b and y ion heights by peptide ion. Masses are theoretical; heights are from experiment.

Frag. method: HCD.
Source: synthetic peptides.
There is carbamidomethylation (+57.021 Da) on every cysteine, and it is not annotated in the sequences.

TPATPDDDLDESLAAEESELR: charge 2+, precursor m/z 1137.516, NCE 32
175.1190|0.220 <y1>
199.1077|0.300 <b2>
270.1448|0.750 <b3>
288.2030|0.170 <y2>
371.1925|0.630 <b4>
417.2456|0.050 <y3>
504.2776|0.190 <y4>
583.2722|0.070 <b6>
633.3203|0.190 <y5>
698.2991|0.060 <b7>
762.3629|0.160 <y6>
813.3261|0.080 <b8>
833.4000|0.360 <y7>
904.4371|0.350 <y8>
952.4238|0.360 <y17++>
1002.9476|0.150 <y18++>
1017.5211|0.200 <y9>
1086.9926|0.090 <y20++>
1104.5531|0.420 <y10>
1233.5957|0.420 <y11>
1348.6227|0.390 <y12>
1461.7068|0.260 <y13>
1576.7336|0.180 <y14>
1691.7606|0.200 <y15>
1806.7876|0.110 <y16>
1903.8403|1.000 <y17>

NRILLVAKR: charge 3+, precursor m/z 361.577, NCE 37
136.0793|0.010 <b2++>
175.1190|0.890 <y1>
187.6292|0.040 <y3++>
237.1634|0.040 <y4++>
271.1513|0.870 <b2>
303.2139|0.190 <y2>
374.2510|0.990 <y3>
384.2354|0.820 <b3>
473.3195|0.730 <y4>
497.3195|1.000 <b4>
586.4035|0.220 <y5>
610.4035|0.420 <b5>
699.4875|0.020 <y6>
709.4719|0.020 <b6>

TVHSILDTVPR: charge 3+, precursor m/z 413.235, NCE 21
136.5895|0.030 <y2++>
175.1190|0.050 <y1>
186.1237|0.020 <y3++>
201.1234|0.090 <b2>
236.6475|0.050 <y4++>
269.6528|0.030 <b5++>
272.1717|1.000 <y2>
294.1610|0.040 <y5++>
326.1949|0.060 <b6++>
338.1823|0.060 <b3>
350.7030|0.030 <y6++>
371.2401|0.260 <y3>
383.7083|0.150 <b7++>
425.2143|0.160 <b4>
434.2322|0.100 <b8++>
472.2878|0.460 <y4>
519.2905|0.030 <y9++>
538.2984|0.260 <b5>
587.3148|0.630 <y5>
651.3824|0.110 <b6>
700.3988|0.040 <y6>
766.4094|0.120 <b7>
867.4570|0.160 <b8>

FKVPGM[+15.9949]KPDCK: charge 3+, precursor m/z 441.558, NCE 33
147.1128|0.090 <y1>
260.1152|0.040 <y4++>
276.1707|0.330 <b2>
307.1435|0.660 <y2>
375.2391|0.280 <b3>
397.6804|0.020 <y6++>
422.1704|0.050 <y3>
426.1911|0.060 <y7++>
474.7175|1.000 <y8++>
508.7653|0.010 <b9++>
519.2231|0.400 <y4>
524.2517|0.190 <y9++>
588.2992|0.030 <y10++>
647.3181|0.070 <y5>
794.3535|0.020 <y6>
851.3750|0.080 <y7>
948.4277|0.090 <y8>

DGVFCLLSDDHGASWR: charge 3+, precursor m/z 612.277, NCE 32
173.0557|0.260 <b2>
175.1190|0.240 <y1>
272.1241|0.730 <b3>
357.1775|0.190 <y6++>
361.1983|0.070 <y2>
414.6910|0.180 <y7++>
419.1925|0.050 <b4>
448.2303|0.150 <y3>
472.2045|0.150 <y8++>
515.7205|0.820 <y9++>
519.2674|0.110 <y4>
572.2625|0.960 <y10++>
576.2889|0.590 <y5>
579.2231|0.030 <b5>
628.8046|0.940 <y11++>
692.3073|0.020 <b6>
708.8199|1.000 <y12++>
713.3478|0.460 <y6>
782.3541|0.880 <y13++>
828.3748|0.240 <y7>
831.8883|0.020 <y14++>
943.4017|0.240 <y8>
1030.4337|0.810 <y9>
1143.5178|0.440 <y10>
1256.6018|0.200 <y11>

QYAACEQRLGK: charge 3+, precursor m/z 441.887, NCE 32
147.1128|0.272 <y1>
204.1343|0.293 <y2>
292.1292|0.033 <b2>
301.1927|0.098 <y5++>
317.2183|0.109 <y3>
363.1663|0.022 <b3>
365.7140|0.065 <y6++>
445.7293|1.000 <y7++>
473.3195|0.207 <y4>
481.2478|0.772 <y8++>
516.7664|0.500 <y9++>
589.2746|0.185 <b10++>
598.2980|0.043 <y10++>
601.3780|0.565 <y5>
730.4206|0.641 <y6>
890.4512|0.370 <y7>
961.4884|0.109 <y8>
1032.5255|0.022 <y9>

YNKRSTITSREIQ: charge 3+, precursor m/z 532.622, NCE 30
136.0744|1.000 <immonium Y>
147.0764|0.470 <y1>
260.1605|0.045 <y2>
278.1135|0.121 <b2>
281.6584|0.030 <b4++>
367.1956|0.121 <y6++>
375.6983|0.091 <b6++>
423.7376|0.106 <y7++>
432.2403|0.227 <b7++>
474.2614|0.030 <y8++>
482.7642|0.061 <b8++>
526.2802|0.015 <b9++>
545.3042|0.045 <y4>
595.8280|0.167 <y10++>
604.3307|0.045 <b10++>
632.3362|0.379 <y5>
649.3416|0.030 <b5>
659.8755|0.682 <y11++>
668.8521|0.333 <b11++>
716.8970|0.879 <y12++>
725.3940|0.500 <b12++>
733.3839|0.985 <y6>
750.3893|0.091 <b6>
846.4680|0.121 <y7>
863.4734|0.061 <b7>
1034.5476|0.030 <y9>

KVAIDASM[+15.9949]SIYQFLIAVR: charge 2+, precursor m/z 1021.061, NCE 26
175.1190|0.680 <y1>
274.1874|0.420 <y2>
345.2245|1.000 <y3>
412.2918|0.520 <b4>
458.3085|0.410 <y4>
527.3188|0.710 <b5>
571.3926|0.120 <y5>
598.3559|0.370 <b6>
685.3879|0.200 <b7>
718.4610|0.160 <y6>
832.4233|0.190 <b8>
846.5196|0.180 <y7>
907.4795|0.200 <y16++>
919.4553|0.130 <b9>
1009.5829|0.860 <y8>
1032.5394|0.360 <b10>
1195.6028|0.140 <b11>
1209.6990|0.520 <y10>
1443.7665|0.350 <y12>
1514.8036|0.190 <y13>
1629.8304|0.180 <y14>